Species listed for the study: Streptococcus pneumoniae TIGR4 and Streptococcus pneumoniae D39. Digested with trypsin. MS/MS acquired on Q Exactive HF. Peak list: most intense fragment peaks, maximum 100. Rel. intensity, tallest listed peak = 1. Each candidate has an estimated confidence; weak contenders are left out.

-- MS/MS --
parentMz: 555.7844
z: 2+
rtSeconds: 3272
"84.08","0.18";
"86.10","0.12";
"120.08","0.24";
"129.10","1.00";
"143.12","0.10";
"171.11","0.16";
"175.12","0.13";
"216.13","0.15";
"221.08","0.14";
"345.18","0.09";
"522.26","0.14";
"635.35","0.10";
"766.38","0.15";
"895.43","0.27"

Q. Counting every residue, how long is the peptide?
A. 9 residues in total.

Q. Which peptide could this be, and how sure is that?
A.
* SKEMLEAFR | high

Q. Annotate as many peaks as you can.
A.
m/z 84.08: imm(K-NH3)
m/z 86.10: imm(L/I)
m/z 120.08: imm(F)
m/z 175.12: y1
m/z 216.13: b2
m/z 345.18: b3
m/z 522.26: y4
m/z 635.35: y5
m/z 766.38: y6
m/z 895.43: y7

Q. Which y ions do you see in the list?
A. y1, y4, y5, y6 and y7.

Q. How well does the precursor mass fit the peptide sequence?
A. The m/z should be 555.7842 in theory, so the error is +0.3 ppm.

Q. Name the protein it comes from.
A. Transcription termination/antitermination protein NusA (nusA, A0A0H2ZL13, Streptococcus pneumoniae), residues 2 to 10.